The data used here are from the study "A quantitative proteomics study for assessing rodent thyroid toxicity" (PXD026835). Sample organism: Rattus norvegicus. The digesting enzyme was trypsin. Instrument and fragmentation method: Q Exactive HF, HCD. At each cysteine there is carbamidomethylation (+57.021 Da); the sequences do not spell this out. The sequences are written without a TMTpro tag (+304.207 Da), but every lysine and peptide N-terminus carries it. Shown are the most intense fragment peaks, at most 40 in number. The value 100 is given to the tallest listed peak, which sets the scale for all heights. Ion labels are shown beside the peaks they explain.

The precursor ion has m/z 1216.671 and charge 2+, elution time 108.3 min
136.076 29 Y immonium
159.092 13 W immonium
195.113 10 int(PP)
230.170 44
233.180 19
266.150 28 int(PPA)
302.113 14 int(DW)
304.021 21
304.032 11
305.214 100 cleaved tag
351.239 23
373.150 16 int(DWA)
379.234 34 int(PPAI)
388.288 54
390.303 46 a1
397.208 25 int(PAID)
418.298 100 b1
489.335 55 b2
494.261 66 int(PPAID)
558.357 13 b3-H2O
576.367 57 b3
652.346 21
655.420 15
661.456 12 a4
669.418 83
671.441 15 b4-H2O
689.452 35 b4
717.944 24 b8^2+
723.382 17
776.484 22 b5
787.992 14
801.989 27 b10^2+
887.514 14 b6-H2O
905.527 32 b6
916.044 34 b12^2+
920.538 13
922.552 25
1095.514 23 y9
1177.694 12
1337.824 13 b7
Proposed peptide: LASLSEKPPAIDWAYY [0.99]
Explained intensity: 70% | Backbone bonds with an ion: 10 of 15 | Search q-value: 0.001 | Specificity: one end was not made by the enzyme | Residues whose order the peaks leave open: P9-A10, I11-D12, W13-Y16